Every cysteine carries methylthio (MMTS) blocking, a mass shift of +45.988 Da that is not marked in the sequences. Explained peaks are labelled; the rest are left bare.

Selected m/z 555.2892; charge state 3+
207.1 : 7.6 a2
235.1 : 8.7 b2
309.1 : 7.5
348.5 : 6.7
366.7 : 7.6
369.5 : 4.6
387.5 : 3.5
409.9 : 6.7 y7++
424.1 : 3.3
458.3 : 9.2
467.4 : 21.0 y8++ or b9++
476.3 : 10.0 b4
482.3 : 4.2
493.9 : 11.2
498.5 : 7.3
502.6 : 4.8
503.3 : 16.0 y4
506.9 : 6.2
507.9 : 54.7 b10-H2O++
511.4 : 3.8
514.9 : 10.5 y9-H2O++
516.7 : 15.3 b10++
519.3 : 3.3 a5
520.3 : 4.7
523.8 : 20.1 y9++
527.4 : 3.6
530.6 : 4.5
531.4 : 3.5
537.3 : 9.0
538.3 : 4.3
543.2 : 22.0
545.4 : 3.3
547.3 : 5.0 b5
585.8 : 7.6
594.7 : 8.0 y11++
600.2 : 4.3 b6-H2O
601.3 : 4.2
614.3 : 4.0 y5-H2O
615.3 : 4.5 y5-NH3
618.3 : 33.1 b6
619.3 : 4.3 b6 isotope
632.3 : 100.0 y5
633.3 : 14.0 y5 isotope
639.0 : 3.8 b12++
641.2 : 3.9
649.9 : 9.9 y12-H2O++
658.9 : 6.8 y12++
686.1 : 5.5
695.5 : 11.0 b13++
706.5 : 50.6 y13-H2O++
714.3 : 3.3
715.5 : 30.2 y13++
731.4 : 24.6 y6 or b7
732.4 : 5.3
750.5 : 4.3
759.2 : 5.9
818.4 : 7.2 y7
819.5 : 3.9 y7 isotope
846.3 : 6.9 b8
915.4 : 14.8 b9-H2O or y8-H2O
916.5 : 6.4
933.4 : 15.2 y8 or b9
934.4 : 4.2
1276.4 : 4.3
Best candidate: SFLQAALDSVEDIQK
ID confidence: secure
Alternatives: none close
PTMs: none | Monoisotopic mass: 1662.8465 Da | Error: -0.4 ppm | Explained intensity: 74% | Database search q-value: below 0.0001 | Source protein: 28S ribosomal protein S22, mitochondrial (BEMITA_LOCUS3825, A0A9P0A5I6) | Position in protein: 317-331 | Species: Bemisia tabaci | Stretches of unproven order: S1-F2, L7-D8, S9-V10, Q14-K15

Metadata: The sample was taken from Bemisia tabaci. Recorded for this sample: material: whole adult insects; medium: cotton seedlings. Digestion enzyme: trypsin. The instrument used was LTQ Orbitrap Velos. Low-resolution MS/MS; allow 0.5 m/z on fragment masses.